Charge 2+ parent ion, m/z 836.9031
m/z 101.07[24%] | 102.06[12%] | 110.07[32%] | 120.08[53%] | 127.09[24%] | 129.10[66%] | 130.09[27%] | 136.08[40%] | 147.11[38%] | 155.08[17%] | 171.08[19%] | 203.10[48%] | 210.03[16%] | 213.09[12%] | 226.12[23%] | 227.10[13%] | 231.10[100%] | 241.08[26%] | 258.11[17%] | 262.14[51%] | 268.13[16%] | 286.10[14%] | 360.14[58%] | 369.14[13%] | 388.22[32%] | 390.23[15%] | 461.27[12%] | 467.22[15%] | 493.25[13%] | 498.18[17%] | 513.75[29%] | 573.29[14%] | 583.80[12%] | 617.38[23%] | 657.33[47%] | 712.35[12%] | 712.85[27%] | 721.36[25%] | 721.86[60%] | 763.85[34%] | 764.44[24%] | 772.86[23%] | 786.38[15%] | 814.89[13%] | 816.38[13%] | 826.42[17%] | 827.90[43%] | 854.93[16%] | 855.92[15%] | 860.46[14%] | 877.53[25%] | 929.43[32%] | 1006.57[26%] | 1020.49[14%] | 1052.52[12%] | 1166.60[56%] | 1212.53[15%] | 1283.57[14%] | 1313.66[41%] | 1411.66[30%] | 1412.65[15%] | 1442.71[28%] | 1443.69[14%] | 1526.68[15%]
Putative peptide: TEEFC[+57.0215]EIFRAKDK
Match confidence: 99%
Molecular formula: C73H113N19O24S; Precursor mass error: -0.6 ppm; Explained intensity: 61%; Bonds covered: 12 of 12; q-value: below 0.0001; From protein: CaM kinase-like vesicle-associated protein (CAMKV, Q8NCB2); Protein positions: 32-44; Precursor neutral mass: 1671.792 Da
Annotated peaks:
231.10: b2+
129.10: y1-H2O+
721.86: y11++
360.14: b3+
1166.60: y9+
120.08: immonium F
262.14: y2+
203.10: a2+
657.33: y10++
827.90: precursor-H2O++
1313.66: y10+
147.11: y1+
763.85: b12++
1411.66: b11+
1442.71: y11+
130.09: y1-NH3+
712.85: y11-H2O++
1006.57: y8+
877.53: y7+
764.44: y6+
617.38: y5+
786.38: y12++
1212.53: b9+
1526.68: b12+
390.23: y3+
1283.57: b10+
583.80: y9++
213.09: b2-H2O+
102.06: immonium E
461.27: y4+

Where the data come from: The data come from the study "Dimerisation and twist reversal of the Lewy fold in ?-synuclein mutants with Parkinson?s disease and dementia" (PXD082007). Sample species: Homo sapiens. Sample details: material: brain; extract: sarkosyl-insoluble fraction; clinical group: Parkinson's disease; method: label-free LC-MS/MS, Q Exactive Plus. Digestion enzyme: trypsin. The method of fragmentation was HCD.